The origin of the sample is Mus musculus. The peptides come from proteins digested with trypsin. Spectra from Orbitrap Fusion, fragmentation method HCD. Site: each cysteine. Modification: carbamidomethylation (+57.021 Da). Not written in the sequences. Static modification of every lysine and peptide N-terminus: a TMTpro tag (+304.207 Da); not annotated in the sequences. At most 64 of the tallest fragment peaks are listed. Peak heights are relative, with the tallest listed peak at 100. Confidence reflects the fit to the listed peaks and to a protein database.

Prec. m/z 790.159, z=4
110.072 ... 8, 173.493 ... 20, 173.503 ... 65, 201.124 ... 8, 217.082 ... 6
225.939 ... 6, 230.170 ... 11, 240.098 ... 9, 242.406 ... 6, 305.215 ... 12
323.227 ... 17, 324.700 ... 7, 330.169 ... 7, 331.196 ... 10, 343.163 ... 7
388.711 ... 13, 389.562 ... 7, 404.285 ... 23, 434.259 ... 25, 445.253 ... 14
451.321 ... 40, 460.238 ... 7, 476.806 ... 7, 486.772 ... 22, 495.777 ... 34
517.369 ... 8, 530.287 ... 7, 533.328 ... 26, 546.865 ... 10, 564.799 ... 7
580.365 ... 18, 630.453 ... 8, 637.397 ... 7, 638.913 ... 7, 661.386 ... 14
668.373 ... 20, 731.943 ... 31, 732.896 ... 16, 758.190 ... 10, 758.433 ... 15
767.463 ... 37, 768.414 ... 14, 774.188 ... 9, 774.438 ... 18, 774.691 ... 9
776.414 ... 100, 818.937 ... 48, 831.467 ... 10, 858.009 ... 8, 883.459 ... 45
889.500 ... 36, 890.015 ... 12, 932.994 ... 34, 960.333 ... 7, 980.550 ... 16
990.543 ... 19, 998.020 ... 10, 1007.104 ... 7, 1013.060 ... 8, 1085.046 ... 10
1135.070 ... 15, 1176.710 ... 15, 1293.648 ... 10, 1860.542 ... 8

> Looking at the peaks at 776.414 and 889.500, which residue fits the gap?
Gap: 113.086 | Match: leucine or isoleucine (L/I) | Residue mass: 113.084

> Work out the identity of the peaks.
b4+: 776.414
y11++: 818.937
y12++: 883.459
y1+: 451.321
b5+: 889.500
y13++: 932.994
b2+: 533.328
b1+: 434.259
y8++: 668.373
b6+: 990.543
y9++: 732.896
y17++: 1135.070
y10++: 768.414
b3+: 661.386
cleaved tag: 305.215
b9+: 1293.648
internal-DIT: 330.169
y2+: 637.397
internal-VQD: 343.163
internal-SE: 217.082

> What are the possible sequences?
EVQDITSSEVETAEQRPTESWK
Probability correct: 99%

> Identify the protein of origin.
Phostensin (Ppp1r18, Q8BQ30), residues 293 to 314.

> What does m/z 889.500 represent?
m/z 889.500: b5+, the first 5 residues (EVQDI), charge 1+.